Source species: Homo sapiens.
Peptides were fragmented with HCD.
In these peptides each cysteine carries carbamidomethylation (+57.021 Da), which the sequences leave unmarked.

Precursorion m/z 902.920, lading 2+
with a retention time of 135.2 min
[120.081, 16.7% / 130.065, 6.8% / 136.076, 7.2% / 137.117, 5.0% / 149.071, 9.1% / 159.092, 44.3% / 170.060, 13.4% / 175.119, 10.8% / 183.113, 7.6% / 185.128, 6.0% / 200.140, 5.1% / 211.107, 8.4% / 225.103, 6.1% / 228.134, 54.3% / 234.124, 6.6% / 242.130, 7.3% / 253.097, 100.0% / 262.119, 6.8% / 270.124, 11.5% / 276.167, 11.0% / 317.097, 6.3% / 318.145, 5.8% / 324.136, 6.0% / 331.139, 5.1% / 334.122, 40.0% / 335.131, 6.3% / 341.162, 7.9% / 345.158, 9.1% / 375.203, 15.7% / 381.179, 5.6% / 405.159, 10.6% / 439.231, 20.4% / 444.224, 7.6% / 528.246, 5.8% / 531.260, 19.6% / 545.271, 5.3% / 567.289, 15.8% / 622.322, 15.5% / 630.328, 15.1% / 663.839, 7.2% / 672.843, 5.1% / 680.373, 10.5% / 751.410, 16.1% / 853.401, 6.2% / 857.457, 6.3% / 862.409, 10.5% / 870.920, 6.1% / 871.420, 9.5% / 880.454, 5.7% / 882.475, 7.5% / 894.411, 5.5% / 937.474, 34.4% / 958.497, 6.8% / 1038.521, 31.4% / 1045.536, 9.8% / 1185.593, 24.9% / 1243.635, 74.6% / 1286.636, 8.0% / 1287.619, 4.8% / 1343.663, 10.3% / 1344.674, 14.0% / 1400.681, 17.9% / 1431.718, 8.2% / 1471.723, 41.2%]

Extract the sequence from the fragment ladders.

The precursor sits at m/z 902.920 with charge 2+, so the neutral mass is 1803.825 Da.

The y-ion series, read from the C-terminus, with a start of 19.018 (water plus a proton):
y1 175.119: +156.101 = R
y2 276.167: +101.048 = T
y3 439.231: +163.064 = Y
y4 567.289: +128.058 = Q
y5 680.373: +113.084 = L/I
y6 751.410: +71.037 = A
y7 880.454: +129.044 = E
y8 937.474: +57.020 = G
y9 1038.521: +101.047 = T
y10 1185.593: +147.072 = F
y11 1286.636: +101.043 = T
y12 1343.663: +57.027 = G
y13 1400.681: +57.018 = G
y14 1471.723: +71.042 = A
MH+ minus the last y ion: 333.11 = perhaps M(+15.99) + W (order unknown)

b ions: N-terminus first, starting mass one proton (1.007):
b2 334.122: +333.115 = perhaps M(+15.99) + W (order unknown)
b3 405.159: +71.037 = A

Combined: (333.115 Da)AGGTFTGEALQYTR. These steps give only the mass of each gap. L is written for L/I.

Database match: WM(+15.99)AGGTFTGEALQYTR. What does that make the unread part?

WM(+15.99) accounts for the 333.115 gap (calc. 333.115).
Peptide mass: 1803.825 Da (calculated).

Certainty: confident, 99%
Annotation: 120.081 [immonium F]; 136.076 [immonium Y]; 159.092 [immonium W]; 175.119 [y1+]; 185.128 [internal AL]; 270.124 [b2-CH4SO+]; 276.167 [y2+]; 334.122 [b2+]; 341.162 [b3-CH4SO+]; 405.159 [b3+]; 439.231 [y3+]; 567.289 [y4+]; 680.373 [y5+]; 751.410 [y6+]; 870.920 [precursor-CH4SO++]; 871.420 [precursor-CH4SO++ isotope]; 880.454 [y7+]; 894.411 [precursor-NH3++]; 937.474 [y8+]; 1038.521 [y9+]; 1185.593 [y10+]; 1286.636 [y11+]; 1343.663 [y12+]; 1344.674 [y12+ isotope]; 1400.681 [y13+]; 1471.723 [y14+]